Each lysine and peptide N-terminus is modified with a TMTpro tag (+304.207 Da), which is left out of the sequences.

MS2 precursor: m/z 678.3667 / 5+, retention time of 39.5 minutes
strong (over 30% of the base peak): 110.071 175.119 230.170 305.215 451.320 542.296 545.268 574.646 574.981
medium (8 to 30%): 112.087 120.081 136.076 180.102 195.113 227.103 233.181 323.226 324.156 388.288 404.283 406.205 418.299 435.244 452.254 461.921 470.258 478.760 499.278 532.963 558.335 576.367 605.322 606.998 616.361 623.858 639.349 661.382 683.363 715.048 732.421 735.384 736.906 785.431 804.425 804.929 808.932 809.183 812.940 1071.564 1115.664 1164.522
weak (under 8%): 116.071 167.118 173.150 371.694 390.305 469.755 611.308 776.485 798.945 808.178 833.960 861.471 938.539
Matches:
1. VPDRGGRPNEIEPPPPEMPPWQKR (prob. 0.90)
Mods: only the fixed ones
Molecular formula: C139[13C]14H241N39[15N]4O41S
Precursor error: -5.8 ppm
Bonds covered: 10 of 23
Observed mass: 3386.797 Da
Order not shown by the fragments: P2-D3, R4-I11, P16-E17, P19-K23
Ion assignments:
R-NH3 immonium 112.087
y(1) 175.119
tag ion 305.215
EPP internal 324.156
b(1) 404.283
b(6)-NH3++ 435.244
b(11)+++ 499.278
b(12)+++ 542.296
y(6)++ 558.335
b(13)+++ 574.646
b(13)+++ 13C 574.981
b(14)+++ 606.998
b(3) 616.361
y(7)++ 623.858
b(15)+++ 639.349
b(10)-NH3++ 683.363
y(9)++ 736.906
y(10)++ 785.431
b(12)-NH3++ 804.425
b(12)-NH3++ 13C 804.929
b(12)++ 812.940
y(11)++ 833.960
b(13)++ 861.471
b(17)++ 1071.564
y(6) 1115.664

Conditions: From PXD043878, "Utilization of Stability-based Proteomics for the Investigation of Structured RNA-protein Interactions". Species of origin: Homo sapiens. Conditions of this sample: strain: LNCaP; material: nuclear lysate. Digest: trypsin. MS2 spectra: HCD, acquired on Orbitrap Exploris 480.